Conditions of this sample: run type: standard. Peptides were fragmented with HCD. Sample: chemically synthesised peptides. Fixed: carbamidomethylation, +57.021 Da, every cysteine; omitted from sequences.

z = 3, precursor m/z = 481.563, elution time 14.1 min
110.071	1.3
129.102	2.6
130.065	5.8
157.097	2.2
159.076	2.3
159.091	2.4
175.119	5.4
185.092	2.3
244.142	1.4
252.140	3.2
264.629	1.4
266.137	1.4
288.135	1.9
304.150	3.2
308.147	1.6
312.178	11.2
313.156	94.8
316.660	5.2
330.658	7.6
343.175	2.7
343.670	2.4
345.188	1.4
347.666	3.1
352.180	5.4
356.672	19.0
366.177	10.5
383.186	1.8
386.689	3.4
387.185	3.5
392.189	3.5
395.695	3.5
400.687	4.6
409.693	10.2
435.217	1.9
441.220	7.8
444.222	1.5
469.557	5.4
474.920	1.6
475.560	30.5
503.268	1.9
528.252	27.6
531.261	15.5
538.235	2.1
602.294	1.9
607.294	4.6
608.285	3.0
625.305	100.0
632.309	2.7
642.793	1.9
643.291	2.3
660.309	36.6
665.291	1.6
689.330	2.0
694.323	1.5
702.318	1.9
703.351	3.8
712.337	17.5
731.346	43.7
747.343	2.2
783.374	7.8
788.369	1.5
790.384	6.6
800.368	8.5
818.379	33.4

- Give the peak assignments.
  175.119 = y1 +R, 312.178 = y2 +H, 441.220 = y3 +E, 528.252 = y4 +S, 264.629 = y4++, 625.305 = y5 +P, 313.156 = y5++, 712.337 = y6 +S, 356.672 = y6++, 783.374 = y7 +A, 392.189 = y7++, 244.142 = b2 +SR, 345.188 = b3 +T, 531.261 = b4 +W, 266.137 = b4++, 660.309 = b5 +E, 330.658 = b5++, 731.346 = b6 +A, 366.177 = b6++, 818.379 = b7 +S, 409.693 = b7++, 607.294 = y5-H2O, 304.150 = y5-H2O++, 694.323 = y6-H2O, 347.666 = y6-H2O++, 383.186 = y7-H2O++, 800.368 = b7-H2O, 400.687 = b7-H2O++, 703.351 = a6, 790.384 = a7, 475.560 = parent-H2O+++, 157.097 = internal SP-CO, 159.076 = internal AS, 185.092 = internal SP, 288.135 = internal TW, 110.071 = imm(H), 159.091 = imm(W)

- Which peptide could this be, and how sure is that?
  SRTWEASPSEHR
Chance of being right: 99%
Close rivals: none

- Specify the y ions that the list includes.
  y1, y2, y3, y4, y5, y6 and y7.

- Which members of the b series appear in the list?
  b2, b3, b4, b5, b6 and b7.